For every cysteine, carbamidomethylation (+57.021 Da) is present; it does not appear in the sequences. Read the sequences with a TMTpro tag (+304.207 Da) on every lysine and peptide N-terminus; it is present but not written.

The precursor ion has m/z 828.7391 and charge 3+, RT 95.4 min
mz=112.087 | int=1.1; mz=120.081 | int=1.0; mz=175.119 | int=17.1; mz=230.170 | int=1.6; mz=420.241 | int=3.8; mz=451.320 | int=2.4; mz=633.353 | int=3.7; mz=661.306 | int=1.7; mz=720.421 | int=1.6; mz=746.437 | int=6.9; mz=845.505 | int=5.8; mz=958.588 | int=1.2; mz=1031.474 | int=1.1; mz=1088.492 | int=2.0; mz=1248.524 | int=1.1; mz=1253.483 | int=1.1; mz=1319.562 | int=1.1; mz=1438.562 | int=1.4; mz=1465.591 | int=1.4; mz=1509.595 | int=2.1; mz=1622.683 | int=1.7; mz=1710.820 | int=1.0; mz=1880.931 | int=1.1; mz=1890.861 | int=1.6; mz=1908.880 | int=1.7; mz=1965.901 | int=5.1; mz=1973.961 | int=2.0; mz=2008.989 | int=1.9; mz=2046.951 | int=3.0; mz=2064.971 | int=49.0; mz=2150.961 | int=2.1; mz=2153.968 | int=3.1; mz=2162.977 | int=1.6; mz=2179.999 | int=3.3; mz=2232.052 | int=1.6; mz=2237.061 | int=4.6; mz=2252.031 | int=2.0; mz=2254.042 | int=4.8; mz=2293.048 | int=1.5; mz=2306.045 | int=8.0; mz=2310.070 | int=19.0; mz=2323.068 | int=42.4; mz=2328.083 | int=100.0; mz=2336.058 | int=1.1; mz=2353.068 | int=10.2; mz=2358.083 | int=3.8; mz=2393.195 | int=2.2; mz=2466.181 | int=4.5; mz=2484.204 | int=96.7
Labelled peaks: -
Putative peptide: no reliable match

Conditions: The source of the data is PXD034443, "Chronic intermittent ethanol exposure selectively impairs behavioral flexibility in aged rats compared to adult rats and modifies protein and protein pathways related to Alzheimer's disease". Sample: Rattus norvegicus. Cleavage enzyme: trypsin. Recorded on Q Exactive HF.